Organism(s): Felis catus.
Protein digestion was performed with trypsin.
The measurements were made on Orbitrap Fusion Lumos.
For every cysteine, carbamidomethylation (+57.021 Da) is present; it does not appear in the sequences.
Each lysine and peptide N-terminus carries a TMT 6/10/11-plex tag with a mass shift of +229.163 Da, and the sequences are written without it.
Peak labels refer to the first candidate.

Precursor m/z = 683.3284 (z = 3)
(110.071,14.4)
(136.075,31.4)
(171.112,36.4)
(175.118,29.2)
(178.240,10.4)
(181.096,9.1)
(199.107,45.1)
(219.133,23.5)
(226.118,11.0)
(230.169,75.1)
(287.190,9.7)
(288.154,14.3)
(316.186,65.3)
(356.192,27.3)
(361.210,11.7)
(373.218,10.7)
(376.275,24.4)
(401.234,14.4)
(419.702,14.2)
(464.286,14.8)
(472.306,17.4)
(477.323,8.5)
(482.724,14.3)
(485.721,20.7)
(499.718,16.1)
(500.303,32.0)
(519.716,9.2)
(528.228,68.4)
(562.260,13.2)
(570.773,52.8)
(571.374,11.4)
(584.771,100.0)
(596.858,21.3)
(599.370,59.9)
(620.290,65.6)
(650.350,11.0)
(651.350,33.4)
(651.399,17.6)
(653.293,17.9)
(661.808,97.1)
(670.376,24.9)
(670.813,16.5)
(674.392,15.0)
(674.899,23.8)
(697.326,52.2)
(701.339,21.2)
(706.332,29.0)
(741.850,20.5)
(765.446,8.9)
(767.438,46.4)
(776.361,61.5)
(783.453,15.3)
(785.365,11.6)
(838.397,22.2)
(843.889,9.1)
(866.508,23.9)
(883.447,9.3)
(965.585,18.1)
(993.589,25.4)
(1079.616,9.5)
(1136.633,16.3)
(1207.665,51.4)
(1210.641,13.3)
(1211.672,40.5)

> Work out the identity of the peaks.
219.133 = y2+ +TV | 316.186 = y3+ +P | 701.339 = b4+ | 838.397 = b5+ +H | 419.702 = b5++ | 499.718 = b6++ +C | 528.228 = b7++ +G | 584.771 = b8++ +I | 620.290 = b9++ +A | 670.813 = b10++ +T | 706.332 = b11++ +A | 741.850 = b12++ +A | 785.365 = b13++ +S | 519.716 = b7-NH3++ | 661.808 = b10-H2O++ | 697.326 = b11-H2O++ | 776.361 = b13-H2O++ | 171.112 = internal GI | 181.096 = internal PT-H2O | 199.107 = internal PT | 110.071 = immonium H | 136.075 = immonium Y | 230.169 = tag ion

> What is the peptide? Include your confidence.
DQNNHCGIATAASYPTV
Confidence in the match: very strong, 99%

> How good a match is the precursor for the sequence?
Since the calculated m/z is 683.3283, the error works out to +0.1 ppm.